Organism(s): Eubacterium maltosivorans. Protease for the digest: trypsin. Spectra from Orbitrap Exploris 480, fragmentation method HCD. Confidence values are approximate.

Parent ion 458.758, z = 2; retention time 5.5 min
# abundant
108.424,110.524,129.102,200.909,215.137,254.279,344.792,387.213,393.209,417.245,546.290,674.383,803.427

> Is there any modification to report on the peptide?
No modifications to list.

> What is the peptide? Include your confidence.
LEKELER (confidence 0.99)

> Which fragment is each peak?
417.245 -> y3, 546.290 -> y4, 674.383 -> y5, 803.427 -> y6, 393.209 -> y6-H2O++, 215.137 -> a2

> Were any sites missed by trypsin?
Missed cleavage count: 1; located after K3.

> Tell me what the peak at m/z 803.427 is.
m/z 803.427 is identified as y6, representing the last 6 residues (EKELER), charge 1+.